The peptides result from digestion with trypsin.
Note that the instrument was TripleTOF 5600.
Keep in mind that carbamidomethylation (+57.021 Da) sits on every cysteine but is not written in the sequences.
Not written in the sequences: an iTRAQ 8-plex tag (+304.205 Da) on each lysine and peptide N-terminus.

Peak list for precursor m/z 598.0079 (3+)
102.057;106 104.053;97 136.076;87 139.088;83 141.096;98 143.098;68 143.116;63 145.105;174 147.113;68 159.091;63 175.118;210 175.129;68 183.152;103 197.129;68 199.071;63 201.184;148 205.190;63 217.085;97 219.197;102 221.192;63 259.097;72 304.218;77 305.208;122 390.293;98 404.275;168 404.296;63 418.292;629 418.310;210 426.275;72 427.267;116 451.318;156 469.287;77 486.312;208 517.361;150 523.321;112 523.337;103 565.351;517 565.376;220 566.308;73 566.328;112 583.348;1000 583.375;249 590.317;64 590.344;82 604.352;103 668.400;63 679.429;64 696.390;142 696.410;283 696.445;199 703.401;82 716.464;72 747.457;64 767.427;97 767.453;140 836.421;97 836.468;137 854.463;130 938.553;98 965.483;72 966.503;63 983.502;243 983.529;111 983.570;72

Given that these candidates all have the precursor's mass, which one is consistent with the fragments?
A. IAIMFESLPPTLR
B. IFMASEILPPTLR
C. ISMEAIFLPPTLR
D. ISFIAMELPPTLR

Chosen: B (IFMASEILPPTLR). Series b and y, matched ions: 5 for A, 11 for B, 5 for C and 5 for D.

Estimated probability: 90%
What each peak is:
102.057  immonium E
104.053  immonium M
175.118  y1
199.071  internal SE-H2O
217.085  internal SE
418.292  b1
469.287  y4-NH3
486.312  y4
565.351  y5-H2O
565.376  b2
566.328  y5-NH3
583.348  y5
668.400  a3
679.429  y6-NH3
696.410  b3
696.445  y6
767.453  b4
836.468  b5-H2O
854.463  b5
938.553  y8
983.529  b6